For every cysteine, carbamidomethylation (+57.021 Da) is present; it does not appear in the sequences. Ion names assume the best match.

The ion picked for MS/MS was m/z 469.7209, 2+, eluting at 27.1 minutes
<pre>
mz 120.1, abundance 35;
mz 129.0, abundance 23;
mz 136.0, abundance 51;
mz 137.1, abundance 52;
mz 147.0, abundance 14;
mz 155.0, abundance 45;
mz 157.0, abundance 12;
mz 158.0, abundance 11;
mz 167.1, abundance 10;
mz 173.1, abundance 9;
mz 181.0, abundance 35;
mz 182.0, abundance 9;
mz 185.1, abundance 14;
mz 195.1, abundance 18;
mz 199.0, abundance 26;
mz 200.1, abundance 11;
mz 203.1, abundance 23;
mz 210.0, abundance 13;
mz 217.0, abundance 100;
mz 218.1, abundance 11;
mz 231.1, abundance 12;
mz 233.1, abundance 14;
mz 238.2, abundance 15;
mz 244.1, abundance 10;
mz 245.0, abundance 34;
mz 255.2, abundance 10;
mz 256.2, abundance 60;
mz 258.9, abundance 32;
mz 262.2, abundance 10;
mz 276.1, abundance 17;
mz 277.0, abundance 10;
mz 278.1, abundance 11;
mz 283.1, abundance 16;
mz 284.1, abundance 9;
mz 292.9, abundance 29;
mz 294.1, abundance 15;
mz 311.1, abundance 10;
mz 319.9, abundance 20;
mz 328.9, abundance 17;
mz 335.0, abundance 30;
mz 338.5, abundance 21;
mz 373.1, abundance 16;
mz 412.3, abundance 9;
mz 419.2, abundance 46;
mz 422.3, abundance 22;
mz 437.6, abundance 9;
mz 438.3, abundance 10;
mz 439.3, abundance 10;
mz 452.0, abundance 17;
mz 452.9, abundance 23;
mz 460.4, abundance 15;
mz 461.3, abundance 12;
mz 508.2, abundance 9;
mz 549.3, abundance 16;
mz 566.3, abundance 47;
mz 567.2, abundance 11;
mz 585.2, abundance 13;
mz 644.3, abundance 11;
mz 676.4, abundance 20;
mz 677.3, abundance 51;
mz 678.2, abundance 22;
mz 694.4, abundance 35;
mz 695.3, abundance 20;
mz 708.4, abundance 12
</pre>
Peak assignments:
y1 +K(+8)	155.0
y2 +T	256.2
y3 +Y	419.2
y4 +F	566.3
y5 +Q	694.4
y6²⁺ +E	412.3
b2 +DE	245.0
b3 +Q	373.1
y1-H2O	137.1
y2-H2O	238.2
y4-NH3	549.3
a2	217.0
imm F	120.1
imm Y	136.0
y4 isotope	567.2
y5 isotope	695.3
Leading candidate: DEQFYTK(+8) (99%)
Monoisotopic mass: 937.4273 Da
Precursor mass error: -0.0 ppm
Share of listed intensity explained: 43%
Bonds covered: 6 of 6
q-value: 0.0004
From protein: 26S proteasome regulatory subunit RPN2 (RPN2, P32565)
Protein positions: 120-126
Organism: Saccharomyces cerevisiae
Observed mass: 937.427 Da
Residues whose order the peaks leave open: none

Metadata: The sample was sourced from Saccharomyces cerevisiae. The study asks whether the conserved aspartic protease Ddi1 helps repair DNA-protein crosslinks in budding yeast. Chromatin from yeast lacking WSS1 and DDI1, complemented with either wild-type DDI1 or the protease-dead ddi1-D220A and treated with hydroxyurea, was compared by SILAC proteomics. The sample: material: chromatin fraction. The digest was prepared with trypsin. Fragment spectra were generated by HCD and measured on Orbitrap Fusion. Fragment m/z values are accurate only to about 0.5.